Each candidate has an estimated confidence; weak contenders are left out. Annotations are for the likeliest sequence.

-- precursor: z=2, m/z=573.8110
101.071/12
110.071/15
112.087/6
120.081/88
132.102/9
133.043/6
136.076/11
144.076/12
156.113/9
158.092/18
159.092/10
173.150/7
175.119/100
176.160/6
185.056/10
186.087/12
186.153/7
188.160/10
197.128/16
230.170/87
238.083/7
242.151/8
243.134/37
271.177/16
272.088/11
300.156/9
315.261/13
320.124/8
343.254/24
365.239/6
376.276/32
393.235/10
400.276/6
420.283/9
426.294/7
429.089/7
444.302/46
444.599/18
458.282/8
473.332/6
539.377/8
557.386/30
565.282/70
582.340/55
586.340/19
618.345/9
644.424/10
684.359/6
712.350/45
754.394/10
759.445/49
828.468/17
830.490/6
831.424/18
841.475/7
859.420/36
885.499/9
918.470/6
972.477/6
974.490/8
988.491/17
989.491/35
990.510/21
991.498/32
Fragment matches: 175.119 = y1 +R; 582.340 = y4 +FFI; 754.394 = y6 +GD; 393.235 = b1 +(tmt)-Y; 565.282 = b3 +GD; 712.350 = b4 +F; 859.420 = b5 +F; 158.092 = y1-NH3; 271.177 = y2-NH3; 365.239 = a1; 684.359 = a4; 831.424 = a5; 320.124 = internal GDF; 112.087 = imm R-NH3; 120.081 = imm F; 136.076 = imm Y; 230.170 = whole tag
Putative IDs:
* (tmt)-YGDFFIR	0.99
Molecular formula: C53[13C]4H80N11[15N]O13
Mass error: +0.2 ppm
Intensity explained: 47%
Backbone bonds with an ion: 5 of 6
Measured neutral mass: 1145.607 Da
Order taken from the database: G2-D3

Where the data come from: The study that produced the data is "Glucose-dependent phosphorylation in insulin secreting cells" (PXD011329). Derived from Rattus norvegicus. Conditions of this sample: strain: INS-1E; material: cell lysate; medium: Krebs-Ringer bicarbonate HEPES buffer; multiplexed conditions: high glucose 16.7 mM and low glucose 2.5 mM at 5, 30 and 60 min. Digested with trypsin. Mass spectrometer: LTQ Orbitrap Elite.